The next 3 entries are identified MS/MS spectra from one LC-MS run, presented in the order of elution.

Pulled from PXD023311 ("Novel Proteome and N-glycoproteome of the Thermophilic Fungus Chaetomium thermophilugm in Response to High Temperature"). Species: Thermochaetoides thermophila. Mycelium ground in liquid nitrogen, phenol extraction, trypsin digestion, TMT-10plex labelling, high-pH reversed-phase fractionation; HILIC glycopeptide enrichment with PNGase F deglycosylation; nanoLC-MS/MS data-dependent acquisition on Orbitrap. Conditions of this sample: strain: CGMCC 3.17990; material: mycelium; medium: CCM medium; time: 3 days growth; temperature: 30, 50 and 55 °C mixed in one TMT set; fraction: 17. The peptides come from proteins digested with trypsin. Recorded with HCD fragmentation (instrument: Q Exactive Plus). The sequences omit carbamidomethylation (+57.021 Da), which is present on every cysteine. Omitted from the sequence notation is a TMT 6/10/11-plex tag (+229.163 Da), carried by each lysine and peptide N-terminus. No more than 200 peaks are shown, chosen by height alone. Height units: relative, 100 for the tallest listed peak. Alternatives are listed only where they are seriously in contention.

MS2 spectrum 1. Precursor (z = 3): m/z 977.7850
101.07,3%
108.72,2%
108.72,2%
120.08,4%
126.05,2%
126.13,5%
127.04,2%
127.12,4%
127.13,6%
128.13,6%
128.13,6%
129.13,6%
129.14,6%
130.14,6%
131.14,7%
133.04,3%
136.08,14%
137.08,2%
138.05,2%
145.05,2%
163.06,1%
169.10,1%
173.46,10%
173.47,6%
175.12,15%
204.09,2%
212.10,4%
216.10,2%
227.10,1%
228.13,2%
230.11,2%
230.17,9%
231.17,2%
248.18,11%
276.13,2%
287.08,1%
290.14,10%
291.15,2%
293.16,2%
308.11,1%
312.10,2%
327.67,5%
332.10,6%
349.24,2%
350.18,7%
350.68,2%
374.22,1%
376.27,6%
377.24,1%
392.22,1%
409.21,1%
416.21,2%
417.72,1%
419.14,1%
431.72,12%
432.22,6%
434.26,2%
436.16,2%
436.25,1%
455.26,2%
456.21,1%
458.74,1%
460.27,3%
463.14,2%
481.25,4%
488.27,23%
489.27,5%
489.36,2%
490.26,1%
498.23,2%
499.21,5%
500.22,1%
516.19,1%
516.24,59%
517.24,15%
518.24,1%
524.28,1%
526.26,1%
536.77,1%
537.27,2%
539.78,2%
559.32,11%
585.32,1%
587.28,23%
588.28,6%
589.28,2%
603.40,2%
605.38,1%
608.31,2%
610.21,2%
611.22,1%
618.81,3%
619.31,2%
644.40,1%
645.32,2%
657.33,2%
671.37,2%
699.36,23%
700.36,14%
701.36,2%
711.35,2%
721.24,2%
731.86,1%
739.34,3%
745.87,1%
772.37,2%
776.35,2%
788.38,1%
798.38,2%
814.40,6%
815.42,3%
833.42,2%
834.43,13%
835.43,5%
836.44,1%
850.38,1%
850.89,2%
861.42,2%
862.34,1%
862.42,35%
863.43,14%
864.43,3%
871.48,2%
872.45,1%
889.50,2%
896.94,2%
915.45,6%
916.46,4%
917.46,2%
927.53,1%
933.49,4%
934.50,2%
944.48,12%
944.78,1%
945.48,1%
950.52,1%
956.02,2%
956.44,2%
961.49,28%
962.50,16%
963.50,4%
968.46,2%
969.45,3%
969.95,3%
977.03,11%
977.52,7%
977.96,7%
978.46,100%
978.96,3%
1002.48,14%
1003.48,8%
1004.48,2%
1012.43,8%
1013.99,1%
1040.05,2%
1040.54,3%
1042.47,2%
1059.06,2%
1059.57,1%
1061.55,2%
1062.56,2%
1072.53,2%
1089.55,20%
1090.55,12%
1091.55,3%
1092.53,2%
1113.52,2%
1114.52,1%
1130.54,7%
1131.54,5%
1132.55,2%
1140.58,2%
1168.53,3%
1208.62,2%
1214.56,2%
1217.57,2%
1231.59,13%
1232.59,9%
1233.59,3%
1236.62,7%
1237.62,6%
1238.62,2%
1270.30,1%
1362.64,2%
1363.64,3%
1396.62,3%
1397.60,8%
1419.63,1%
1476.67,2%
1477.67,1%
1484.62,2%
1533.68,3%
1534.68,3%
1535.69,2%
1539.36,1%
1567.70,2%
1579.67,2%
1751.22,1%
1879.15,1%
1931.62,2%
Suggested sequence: SGNPNYVQFCGNMTQSTNLAPEDR as its M+2 isotope, 0.99
Chemical formula: C119[13C]4H190N35[15N]O43S2
From protein: Adenylyltransferase and sulfurtransferase uba4 (uba4, G0SC54)
Protein positions: 296-319
Matched peaks:
ion	m/z
imm Q	101.07
imm F	120.08
reporter ion	126.13
reporter ion	127.12
reporter ion	127.13
reporter ion	128.13
reporter ion	128.13
reporter ion	129.13
reporter ion	129.14
reporter ion	130.14
reporter ion	131.14
imm C(cam)	133.04
imm Y	136.08
imm Y M+1	137.08
internal-AP	169.10
y1	175.12
internal-NP	212.10
internal-QS	216.10
internal-PE	227.10
internal-VQ	228.13
internal-TQ	230.11
cleaved tag	230.17
cleaved tag M+1	231.17
internal-QF	276.13
y2	290.14
y2 M+1	291.15
internal-FC	308.11
internal-CGN	332.10
b2	374.22
internal-STNL	416.21
internal-QFC	436.16
a3	460.27
internal-CGNM	463.14
b3	488.27
b3 M+1	489.27
y4-H2O	498.23
y4-NH3	499.21
y4-NH3 M+1	500.22
y4	516.24
y4 M+1	517.24
y4 M+2	518.24
b4	585.32
y5	587.28
y5 M+1	588.28
y5 M+2	589.28
a5	671.37
b5	699.36
b5 M+1	700.36
b5 M+2	701.36
y7	814.40
a6	834.43
a6 M+1	835.43
a6 M+2	836.44
b6	862.42
b6 M+1	863.43
b6 M+2	864.43
y8	915.45
y8 M+1	916.46
y8 M+2	917.46
a7	933.49
a7 M+1	934.50
b7	961.49
b7 M+1	962.50
b7 M+2	963.50
y9	1002.48
y9 M+1	1003.48
y9 M+2	1004.48
a8	1061.55
a8 M+1	1062.56
b8-NH3	1072.53
b8	1089.55
b8 M+1	1090.55
b8 M+2	1091.55
y10-NH3	1113.52
y10-NH3 M+1	1114.52
y10	1130.54
y10 M+1	1131.54
y10 M+2	1132.55
a9	1208.62
y11-NH3	1214.56
y11	1231.59
y11 M+1	1232.59
y11 M+2	1233.59
b9	1236.62
b9 M+1	1237.62
b9 M+2	1238.62
y12	1362.64
y12 M+1	1363.64
y13	1476.67
y13 M+1	1477.67
y14	1533.68
y14 M+1	1534.68
y14 M+2	1535.69
b12	1567.70

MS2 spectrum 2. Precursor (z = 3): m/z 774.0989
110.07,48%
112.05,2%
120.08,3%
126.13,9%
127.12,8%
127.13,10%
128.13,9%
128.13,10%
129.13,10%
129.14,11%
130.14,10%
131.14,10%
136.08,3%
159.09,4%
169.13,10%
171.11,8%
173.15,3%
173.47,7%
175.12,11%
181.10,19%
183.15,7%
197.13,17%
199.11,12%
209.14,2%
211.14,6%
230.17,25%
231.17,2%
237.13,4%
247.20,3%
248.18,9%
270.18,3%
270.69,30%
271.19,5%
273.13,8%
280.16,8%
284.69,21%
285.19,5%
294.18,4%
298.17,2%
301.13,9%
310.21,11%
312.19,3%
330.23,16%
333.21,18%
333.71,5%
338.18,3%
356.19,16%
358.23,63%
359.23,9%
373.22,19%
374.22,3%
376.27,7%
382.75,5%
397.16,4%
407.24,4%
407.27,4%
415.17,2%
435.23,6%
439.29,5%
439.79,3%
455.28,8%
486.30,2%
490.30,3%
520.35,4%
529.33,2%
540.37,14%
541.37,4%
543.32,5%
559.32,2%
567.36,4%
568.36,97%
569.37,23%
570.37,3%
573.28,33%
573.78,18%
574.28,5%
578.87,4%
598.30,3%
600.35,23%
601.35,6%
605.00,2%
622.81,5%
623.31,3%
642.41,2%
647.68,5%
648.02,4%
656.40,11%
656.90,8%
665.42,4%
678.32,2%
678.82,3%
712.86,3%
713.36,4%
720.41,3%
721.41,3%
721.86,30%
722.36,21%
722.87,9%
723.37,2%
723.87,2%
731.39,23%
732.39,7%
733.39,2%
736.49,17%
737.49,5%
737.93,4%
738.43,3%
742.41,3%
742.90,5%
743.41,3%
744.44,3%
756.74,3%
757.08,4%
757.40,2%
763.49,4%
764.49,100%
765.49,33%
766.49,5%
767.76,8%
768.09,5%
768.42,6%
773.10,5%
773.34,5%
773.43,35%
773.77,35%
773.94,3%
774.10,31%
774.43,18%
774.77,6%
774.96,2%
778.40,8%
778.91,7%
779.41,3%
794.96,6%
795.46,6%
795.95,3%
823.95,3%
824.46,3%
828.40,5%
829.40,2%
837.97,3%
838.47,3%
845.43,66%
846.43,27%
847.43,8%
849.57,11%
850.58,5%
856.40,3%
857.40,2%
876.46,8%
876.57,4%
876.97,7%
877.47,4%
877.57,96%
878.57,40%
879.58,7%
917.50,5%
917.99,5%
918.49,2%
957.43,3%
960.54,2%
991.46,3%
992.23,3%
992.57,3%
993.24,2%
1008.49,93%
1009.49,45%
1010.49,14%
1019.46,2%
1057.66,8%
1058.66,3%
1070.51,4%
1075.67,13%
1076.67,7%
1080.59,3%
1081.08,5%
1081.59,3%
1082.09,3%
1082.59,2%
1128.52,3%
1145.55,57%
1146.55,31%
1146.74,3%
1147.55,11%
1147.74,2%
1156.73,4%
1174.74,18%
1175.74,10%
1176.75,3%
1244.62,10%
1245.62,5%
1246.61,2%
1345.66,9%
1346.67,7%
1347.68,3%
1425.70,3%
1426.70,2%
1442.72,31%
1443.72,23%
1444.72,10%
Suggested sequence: QPIPVLPTVHYNMGGIPTR as its M+1 isotope, 0.99
Chemical formula: C103[13C]4H172N27[15N]O27S
From protein: Succinate dehydrogenase [ubiquinone] flavoprotein subunit, mitochondrial (CTHT_0057970, G0SCP6)
Protein positions: 399-417
Matched peaks:
ion	m/z
imm H	110.07
reporter ion	126.13
reporter ion	127.12
reporter ion	127.13
reporter ion	128.13
reporter ion	128.13
reporter ion	129.13
reporter ion	129.14
reporter ion	130.14
reporter ion	131.14
imm Y	136.08
internal-PV-CO	169.13
internal-GI	171.11
y1	175.12
internal-PT-H2O	181.10
internal-PI-CO	183.15
internal-PV	197.13
internal-PT	199.11
internal-VH-CO	209.14
internal-PI	211.14
cleaved tag	230.17
cleaved tag M+1	231.17
internal-VH	237.13
internal-HY-CO	273.13
internal-PTV-H2O	280.16
internal-LPT-H2O	294.18
internal-PTV	298.17
internal-HY	301.13
internal-IPV	310.21
internal-LPT	312.19
a1	330.23
internal-TVH	338.18
y3-NH3	356.19
b1	358.23
b1 M+1	359.23
y3	373.22
y3 M+1	374.22
internal-PIPV	407.27
internal-HYN	415.17
internal-PTVH	435.23
b2	455.28
y4	486.30
internal-PIPVL	520.35
a3	540.37
a3 M+1	541.37
y5	543.32
b3	568.36
b3 M+1	569.37
b3 M+2	570.37
y10^2+	573.28
y10^2+ M+1	573.78
y10^2+ M+2	574.28
internal-PTVHY	598.30
y6	600.35
y6 M+1	601.35
y11^2+	622.81
y11^2+ M+1	623.31
b10^2+	656.40
b10^2+ M+1	656.90
b4	665.42
y13-H2O^2+	712.86
y13-NH3^2+	713.36
y13^2+	721.86
y13^2+ M+1	722.36
y13^2+ M+2	722.87
y7	731.39
y7 M+1	732.39
y7 M+2	733.39
a5	736.49
a5 M+1	737.49
b11^2+	737.93
b11^2+ M+1	738.43
b5	764.49
b5 M+1	765.49
b5 M+2	766.49
precursor-H2O^3+	767.76
precursor-H2O^3+ M+1	768.09
precursor-H2O^3+ M+2	768.42
precursor^3+	773.77
precursor^3+ M+1	774.10
precursor^3+ M+2	774.43
precursor^3+ M+3	774.77
y14^2+	778.40
y14^2+ M+1	778.91
y14^2+ M+2	779.41
b12^2+	794.96
b12^2+ M+1	795.46
b12^2+ M+2	795.95
y8-NH3	828.40
y8-NH3 M+1	829.40
y8	845.43
y8 M+1	846.43
y8 M+2	847.43
a6	849.57
a6 M+1	850.58
y16^2+	876.46
y16^2+ M+1	876.97
y16^2+ M+2	877.47
b6	877.57
b6 M+1	878.57
b6 M+2	879.58
b15^2+	917.50
b15^2+ M+1	917.99
b15^2+ M+2	918.49
y9-NH3	991.46
y9	1008.49
y9 M+1	1009.49
y9 M+2	1010.49
b8-H2O	1057.66
b8-H2O M+1	1058.66
b8	1075.67
b8 M+1	1076.67
y10-NH3	1128.52
y10	1145.55
y10 M+1	1146.55
a9	1146.74
y10 M+2	1147.55
a9 M+1	1147.74
b9-H2O	1156.73
b9	1174.74
b9 M+1	1175.74
b9 M+2	1176.75
y11	1244.62
y11 M+1	1245.62
y12	1345.66
y12 M+1	1346.67
y12 M+2	1347.68
y13-NH3	1425.70
y13-NH3 M+1	1426.70
y13	1442.72
y13 M+1	1443.72
y13 M+2	1444.72

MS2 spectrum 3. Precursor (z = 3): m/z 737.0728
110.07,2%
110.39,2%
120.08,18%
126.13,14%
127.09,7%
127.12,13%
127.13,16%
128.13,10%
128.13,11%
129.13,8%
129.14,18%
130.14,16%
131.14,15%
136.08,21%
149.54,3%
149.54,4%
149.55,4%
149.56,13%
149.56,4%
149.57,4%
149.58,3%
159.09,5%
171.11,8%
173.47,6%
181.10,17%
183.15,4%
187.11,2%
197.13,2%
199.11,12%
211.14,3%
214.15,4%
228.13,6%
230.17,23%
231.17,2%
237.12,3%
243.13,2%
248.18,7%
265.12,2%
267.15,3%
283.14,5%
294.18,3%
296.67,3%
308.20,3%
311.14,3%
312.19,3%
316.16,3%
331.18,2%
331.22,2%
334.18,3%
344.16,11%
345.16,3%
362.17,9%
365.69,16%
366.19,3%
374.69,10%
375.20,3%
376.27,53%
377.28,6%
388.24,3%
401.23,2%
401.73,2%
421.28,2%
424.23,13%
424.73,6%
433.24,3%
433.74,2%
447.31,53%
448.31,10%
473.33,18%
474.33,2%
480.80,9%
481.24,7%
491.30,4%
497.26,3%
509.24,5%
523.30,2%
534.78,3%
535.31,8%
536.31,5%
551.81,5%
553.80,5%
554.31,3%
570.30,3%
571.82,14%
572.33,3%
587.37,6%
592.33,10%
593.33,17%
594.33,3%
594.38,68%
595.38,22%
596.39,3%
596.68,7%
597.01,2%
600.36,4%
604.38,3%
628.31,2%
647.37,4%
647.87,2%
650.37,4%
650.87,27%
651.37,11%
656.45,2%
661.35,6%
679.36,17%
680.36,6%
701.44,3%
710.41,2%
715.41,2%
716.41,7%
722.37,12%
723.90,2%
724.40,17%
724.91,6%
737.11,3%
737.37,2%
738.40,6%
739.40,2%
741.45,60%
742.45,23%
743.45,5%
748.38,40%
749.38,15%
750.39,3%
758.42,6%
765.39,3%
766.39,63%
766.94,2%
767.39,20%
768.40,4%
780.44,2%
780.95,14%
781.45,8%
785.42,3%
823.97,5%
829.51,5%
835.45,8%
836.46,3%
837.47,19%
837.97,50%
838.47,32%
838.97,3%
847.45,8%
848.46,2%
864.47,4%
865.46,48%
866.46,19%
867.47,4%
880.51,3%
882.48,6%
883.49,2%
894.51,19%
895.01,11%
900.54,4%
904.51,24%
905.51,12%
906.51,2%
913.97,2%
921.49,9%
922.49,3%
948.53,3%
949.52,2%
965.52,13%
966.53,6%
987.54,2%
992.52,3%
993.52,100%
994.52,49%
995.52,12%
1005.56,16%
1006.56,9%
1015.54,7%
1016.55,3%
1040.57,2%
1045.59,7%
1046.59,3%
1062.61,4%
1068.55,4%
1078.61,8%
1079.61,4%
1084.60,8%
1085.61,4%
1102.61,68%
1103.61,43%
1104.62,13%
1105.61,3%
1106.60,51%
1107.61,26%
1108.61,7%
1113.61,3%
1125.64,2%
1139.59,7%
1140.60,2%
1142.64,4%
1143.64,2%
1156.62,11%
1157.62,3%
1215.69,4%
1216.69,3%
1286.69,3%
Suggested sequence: TGFGSSVQLPTYFFAK as its M+1 isotope, 0.99
Chemical formula: C100[13C]8H160N20[15N]2O27
From protein: Putative mitochondrial oxaloacetate protein (CTHT_0071090, G0SFJ8)
Protein positions: 182-197
Matched peaks:
ion	m/z
imm F	120.08
reporter ion	126.13
reporter ion	127.12
reporter ion	127.13
reporter ion	128.13
reporter ion	128.13
reporter ion	129.13
reporter ion	129.14
reporter ion	130.14
reporter ion	131.14
imm Y	136.08
internal-PT-CO	171.11
internal-PT-H2O	181.10
internal-LP-CO	183.15
internal-SV	187.11
internal-PT	199.11
internal-LP	211.14
internal-VQ	228.13
cleaved tag	230.17
cleaved tag M+1	231.17
internal-TY-CO	237.12
internal-TY	265.12
internal-YF-CO	283.14
internal-LPT-H2O	294.18
internal-YF	311.14
internal-LPT	312.19
b1	331.22
internal-PTY-H2O	344.16
internal-PTY-H2O M+1	345.16
internal-PTY	362.17
y1	376.27
y1 M+1	377.28
b2	388.24
y2	447.31
y2 M+1	448.31
internal-PTYF	509.24
b3	535.31
b3 M+1	536.31
y7^2+	551.81
b4	592.33
y3	594.38
y3 M+1	595.38
y3 M+2	596.39
a5	651.37
b5-H2O	661.35
b5	679.36
b5 M+1	680.36
a6	738.40
a6 M+1	739.40
y4	741.45
y4 M+1	742.45
y4 M+2	743.45
b6-H2O	748.38
b6-H2O M+1	749.38
b6-H2O M+2	750.39
b6	766.39
b6 M+1	767.39
b6 M+2	768.40
a7	837.47
a7 M+1	838.47
b7-H2O	847.45
b7-H2O M+1	848.46
b7	865.46
b7 M+1	866.46
b7 M+2	867.47
y5	904.51
y5 M+1	905.51
y5 M+2	906.51
a8	965.52
a8 M+1	966.53
y6-H2O	987.54
b8	993.52
b8 M+1	994.52
b8 M+2	995.52
y6	1005.56
y6 M+1	1006.56
a9	1078.61
a9 M+1	1079.61
y7-H2O	1084.60
y7-H2O M+1	1085.61
y7	1102.61
y7 M+1	1103.61
y7 M+2	1104.62
b9	1106.60
b9 M+1	1107.61
b9 M+2	1108.61
y8	1215.69
y8 M+1	1216.69
b11-H2O	1286.69